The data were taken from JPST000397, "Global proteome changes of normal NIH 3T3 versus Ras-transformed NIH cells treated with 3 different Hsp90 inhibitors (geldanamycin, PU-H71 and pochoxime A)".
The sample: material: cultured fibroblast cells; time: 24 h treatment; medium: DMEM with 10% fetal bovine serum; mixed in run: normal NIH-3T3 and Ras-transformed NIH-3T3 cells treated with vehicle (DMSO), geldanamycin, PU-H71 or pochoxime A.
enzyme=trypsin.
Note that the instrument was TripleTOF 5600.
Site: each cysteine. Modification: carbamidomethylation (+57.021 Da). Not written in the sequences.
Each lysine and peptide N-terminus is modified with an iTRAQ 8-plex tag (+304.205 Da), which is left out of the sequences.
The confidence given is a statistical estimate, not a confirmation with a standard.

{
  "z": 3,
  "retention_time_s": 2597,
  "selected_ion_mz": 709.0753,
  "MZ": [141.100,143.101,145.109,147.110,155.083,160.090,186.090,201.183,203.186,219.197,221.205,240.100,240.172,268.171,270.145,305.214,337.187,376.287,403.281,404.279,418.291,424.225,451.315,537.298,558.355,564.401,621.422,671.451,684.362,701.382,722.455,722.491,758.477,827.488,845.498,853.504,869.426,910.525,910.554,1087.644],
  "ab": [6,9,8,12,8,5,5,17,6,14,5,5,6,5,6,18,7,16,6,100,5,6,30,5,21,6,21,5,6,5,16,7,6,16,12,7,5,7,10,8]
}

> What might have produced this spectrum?
VPGISSIEQGMTGLK - secure

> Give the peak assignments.
- 305.214: tag ion
- 376.287: a1
- 404.279: b1
- 451.315: y1
- 558.355: b3
- 564.401: y2
- 621.422: y3
- 671.451: b4
- 758.477: b5
- 827.488: b6-H2O
- 845.498: b6
- 853.504: y5
- 910.525: y6
- 1087.644: b8

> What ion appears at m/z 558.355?
What appears at m/z 558.355 is b3, namely the first 3 residues (VPG), charge 1+.